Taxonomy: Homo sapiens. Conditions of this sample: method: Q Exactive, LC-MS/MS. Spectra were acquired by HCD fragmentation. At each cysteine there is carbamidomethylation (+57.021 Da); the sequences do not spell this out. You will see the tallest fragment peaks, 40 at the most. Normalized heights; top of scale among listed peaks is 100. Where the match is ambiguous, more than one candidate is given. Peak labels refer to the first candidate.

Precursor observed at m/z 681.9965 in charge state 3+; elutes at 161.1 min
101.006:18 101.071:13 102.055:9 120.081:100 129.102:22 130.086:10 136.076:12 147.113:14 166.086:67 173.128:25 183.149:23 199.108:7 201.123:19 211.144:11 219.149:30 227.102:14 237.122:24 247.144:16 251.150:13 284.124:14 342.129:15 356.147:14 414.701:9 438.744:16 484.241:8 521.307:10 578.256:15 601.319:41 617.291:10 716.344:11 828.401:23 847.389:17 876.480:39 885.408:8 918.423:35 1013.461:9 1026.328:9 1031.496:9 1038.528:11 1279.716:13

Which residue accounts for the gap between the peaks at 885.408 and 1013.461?
Observed 128.053, residue mass 128.059, matched to glutamine (Q).

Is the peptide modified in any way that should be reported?
The answer is no.

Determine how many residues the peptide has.
It has 18 residues.

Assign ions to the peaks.
147.113 = y1+ +K | 601.319 = y5+ | 716.344 = y6+ +D | 847.389 = y7+ +M | 918.423 = y8+ +A | 1031.496 = y9+ +I | 201.123 = b2+ +SL | 484.241 = b5+ +GPE | 885.408 = b8+ +SWQ | 1013.461 = b9+ +Q | 129.102 = y1-H2O+ | 130.086 = y1-NH3+ | 173.128 = a2+ | 284.124 = GPE internal | 342.129 = DPE internal | 356.147 = PEE internal | 101.071 = immonium Q | 102.055 = immonium E

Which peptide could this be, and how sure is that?
SLGPESWQQIAMDPEEVK (high)